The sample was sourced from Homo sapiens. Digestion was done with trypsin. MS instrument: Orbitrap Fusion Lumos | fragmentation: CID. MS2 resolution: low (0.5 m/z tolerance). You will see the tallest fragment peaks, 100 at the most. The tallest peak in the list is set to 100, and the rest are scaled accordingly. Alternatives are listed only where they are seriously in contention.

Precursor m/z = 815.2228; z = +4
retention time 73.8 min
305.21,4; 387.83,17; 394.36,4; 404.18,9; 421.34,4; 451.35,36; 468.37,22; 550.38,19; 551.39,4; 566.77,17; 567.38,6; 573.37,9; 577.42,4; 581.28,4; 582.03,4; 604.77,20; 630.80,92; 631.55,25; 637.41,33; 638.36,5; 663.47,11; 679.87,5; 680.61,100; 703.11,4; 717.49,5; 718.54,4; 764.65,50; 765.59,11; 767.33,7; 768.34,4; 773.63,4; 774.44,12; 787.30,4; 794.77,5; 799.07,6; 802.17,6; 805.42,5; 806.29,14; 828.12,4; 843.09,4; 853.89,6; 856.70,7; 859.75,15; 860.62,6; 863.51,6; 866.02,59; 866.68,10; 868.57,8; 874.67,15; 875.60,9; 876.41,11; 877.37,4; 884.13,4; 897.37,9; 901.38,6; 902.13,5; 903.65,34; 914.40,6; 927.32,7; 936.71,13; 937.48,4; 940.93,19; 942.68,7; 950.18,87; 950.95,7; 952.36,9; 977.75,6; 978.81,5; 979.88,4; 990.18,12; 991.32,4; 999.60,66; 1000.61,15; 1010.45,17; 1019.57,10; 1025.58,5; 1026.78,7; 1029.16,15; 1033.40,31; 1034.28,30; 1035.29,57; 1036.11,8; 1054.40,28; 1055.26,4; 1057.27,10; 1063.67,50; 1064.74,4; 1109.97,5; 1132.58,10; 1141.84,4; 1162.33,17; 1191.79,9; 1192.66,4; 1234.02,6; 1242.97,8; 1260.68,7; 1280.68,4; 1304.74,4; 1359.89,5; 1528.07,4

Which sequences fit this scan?
1) [TMTpro]-VVK[TMTpro]PLDVPAPSLEGDLGSTHWK[TMTpro], probability 0.99

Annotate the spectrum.
680.61 [b7++], 630.80 [b6++], 950.18 [y15++], 999.60 [y16++], 866.02 [y13++], 764.65 [b9++], 1063.67 [b15++], 451.35 [y1+], 637.41 [y2+], 468.37 [b3++], 1162.33 [y19++], 566.77 [y7++], 387.83 [y3++], 874.67 [b20+++], 936.71 [b21+++], 774.44 [y3+], 1057.27 [y17++], 1132.58 [y7+], 1019.57 [y6+], 573.37 [b5++], 404.18 [b1+], 952.36 [y21+++], 1242.97 [b19++], 1260.68 [b6+], 977.75 [b13++], 901.38 [y14++], 638.36 [y2+ isotope], 1359.89 [b7+], 1304.74 [y9+], 1528.07 [b9+]

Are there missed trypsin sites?
None present.